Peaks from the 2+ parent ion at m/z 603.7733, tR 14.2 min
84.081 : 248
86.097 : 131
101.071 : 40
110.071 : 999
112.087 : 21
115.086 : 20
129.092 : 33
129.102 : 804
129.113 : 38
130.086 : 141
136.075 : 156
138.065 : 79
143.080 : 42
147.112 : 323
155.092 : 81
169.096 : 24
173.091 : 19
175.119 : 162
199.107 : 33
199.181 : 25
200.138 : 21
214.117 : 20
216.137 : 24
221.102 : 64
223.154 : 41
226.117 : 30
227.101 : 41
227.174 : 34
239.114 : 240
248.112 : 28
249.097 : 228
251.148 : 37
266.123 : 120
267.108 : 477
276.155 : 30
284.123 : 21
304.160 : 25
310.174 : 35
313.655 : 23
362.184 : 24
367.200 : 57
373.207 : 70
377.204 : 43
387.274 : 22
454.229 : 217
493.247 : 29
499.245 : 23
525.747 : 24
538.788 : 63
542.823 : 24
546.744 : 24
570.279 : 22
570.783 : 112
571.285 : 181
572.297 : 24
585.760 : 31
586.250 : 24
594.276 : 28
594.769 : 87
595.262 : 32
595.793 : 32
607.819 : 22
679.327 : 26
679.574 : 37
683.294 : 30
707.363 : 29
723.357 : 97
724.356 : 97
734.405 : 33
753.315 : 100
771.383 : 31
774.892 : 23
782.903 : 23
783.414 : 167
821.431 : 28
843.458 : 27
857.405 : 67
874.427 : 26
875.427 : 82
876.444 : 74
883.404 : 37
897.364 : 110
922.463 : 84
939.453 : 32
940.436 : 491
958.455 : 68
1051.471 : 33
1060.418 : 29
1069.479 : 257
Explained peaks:
110.07 imm H
129.10 y1-H2O+
940.44 y9+
267.11 b2+
147.11 y1+
1069.48 y10+
84.08 imm K-NH3
239.11 a2+
249.10 b2-H2O+
454.23 y4+
136.08 imm Y
130.09 y1-NH3+
86.10 imm L/I
897.36 b9+
753.32 b7+
594.77 precursor-H2O++
367.20 y3+
883.40 y8+
310.17 y2+
1051.47 y10-H2O+
595.26 precursor-NH3++
683.29 y6+
1060.42 b10+
Possible sequences:
- HEGSLNDSGYK (99%)
Cleavages seen: 8 of 10
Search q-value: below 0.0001
Observed mass: 1205.532 Da

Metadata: Source species: Nasonia vitripennis. Protease for the digest: trypsin. Data acquired on Q Exactive HF.